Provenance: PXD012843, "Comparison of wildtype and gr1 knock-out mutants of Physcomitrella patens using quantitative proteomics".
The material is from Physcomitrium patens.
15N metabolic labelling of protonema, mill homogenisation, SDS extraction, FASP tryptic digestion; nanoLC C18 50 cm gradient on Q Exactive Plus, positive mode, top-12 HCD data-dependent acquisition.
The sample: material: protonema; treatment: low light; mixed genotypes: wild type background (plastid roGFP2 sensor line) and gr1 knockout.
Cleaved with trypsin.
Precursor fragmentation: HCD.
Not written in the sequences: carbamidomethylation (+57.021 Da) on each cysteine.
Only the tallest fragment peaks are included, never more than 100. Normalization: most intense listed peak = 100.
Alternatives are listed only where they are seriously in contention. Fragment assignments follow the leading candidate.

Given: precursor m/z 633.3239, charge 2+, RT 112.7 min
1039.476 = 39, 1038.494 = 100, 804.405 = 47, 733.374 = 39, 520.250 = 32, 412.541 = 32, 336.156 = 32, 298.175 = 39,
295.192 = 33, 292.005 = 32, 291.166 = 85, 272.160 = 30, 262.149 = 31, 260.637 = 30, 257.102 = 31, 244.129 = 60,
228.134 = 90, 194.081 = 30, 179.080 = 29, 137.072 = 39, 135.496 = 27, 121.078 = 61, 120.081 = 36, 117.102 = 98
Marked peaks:
- 120.08: imm(F)
- 228.13: b2
- 291.17: y3
- 733.37: y7
- 804.41: y8
- 1038.49: y10
Peptide call: VQSFADDVISGK
Match probability: 90%
Other contenders: none
Modified residues: none | Intensity explained: 36% | Residues whose order the peaks leave open: V1-Q2, S3-F4, D6-I9, S10-K12